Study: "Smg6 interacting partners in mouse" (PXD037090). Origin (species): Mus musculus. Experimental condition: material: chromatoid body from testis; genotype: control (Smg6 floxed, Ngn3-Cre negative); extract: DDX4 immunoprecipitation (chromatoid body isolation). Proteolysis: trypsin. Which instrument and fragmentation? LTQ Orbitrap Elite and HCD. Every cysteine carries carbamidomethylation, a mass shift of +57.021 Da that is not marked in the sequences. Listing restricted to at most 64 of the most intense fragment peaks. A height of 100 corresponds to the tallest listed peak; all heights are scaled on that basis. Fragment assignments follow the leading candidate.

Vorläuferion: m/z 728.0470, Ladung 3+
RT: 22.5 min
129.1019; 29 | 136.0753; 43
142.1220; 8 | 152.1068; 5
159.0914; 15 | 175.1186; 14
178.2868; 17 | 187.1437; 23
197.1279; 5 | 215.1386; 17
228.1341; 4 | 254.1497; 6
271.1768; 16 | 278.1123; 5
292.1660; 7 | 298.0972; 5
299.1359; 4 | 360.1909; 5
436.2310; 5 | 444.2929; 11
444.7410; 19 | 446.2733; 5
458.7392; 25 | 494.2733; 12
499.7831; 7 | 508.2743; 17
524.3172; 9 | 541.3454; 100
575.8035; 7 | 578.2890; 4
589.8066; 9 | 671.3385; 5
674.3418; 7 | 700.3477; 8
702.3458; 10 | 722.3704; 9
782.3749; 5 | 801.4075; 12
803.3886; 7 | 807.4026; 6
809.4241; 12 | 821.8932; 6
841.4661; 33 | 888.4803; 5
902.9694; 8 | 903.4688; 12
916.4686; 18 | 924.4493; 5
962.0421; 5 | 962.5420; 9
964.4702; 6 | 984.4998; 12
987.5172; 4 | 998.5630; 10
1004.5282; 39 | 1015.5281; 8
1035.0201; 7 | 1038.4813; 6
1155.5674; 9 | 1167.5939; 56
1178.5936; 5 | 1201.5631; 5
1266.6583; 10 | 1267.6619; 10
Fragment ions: y1 +R (175.12) | y4 +GVI (444.29) | y5 +P (541.35) | y5++ (271.18) | y7 +NW (841.47) | y8 +Y (1004.53) | y9 +Y (1167.59) | y10 +V (1266.66) | y12++ +CH (782.37) | y14++ +KL (902.97) | y15++ +Y (984.50) | y16++ +T (1035.02) | b2 +LT (215.14) | b7 (916.47) | b7++ (458.74) | b8 +V (1015.53) | b8++ (508.27) | b9 +Y (1178.59) | b9++ (589.81) | b10++ +Y (671.34) | y5-NH3 (524.32) | b2-H2O (197.13) | b3-H2O (360.19) | a2 (187.14) | a7 (888.48) | parent-NH3+++ (722.37) | int(PGV) (254.15) | int(YN) (278.11) | int(YK) (292.17) | int(CH) (298.10) | imm. Y (136.08) | imm. W (159.09) | y14++ iso1 (903.47) | y10 iso1 (1267.66)
Best hit: LTYKLCHVYYNWPGVIR
Chance of being right: 0.99
Share of listed intensity explained: 70%
Species: Mus musculus
Neutral mass: 2181.119 Da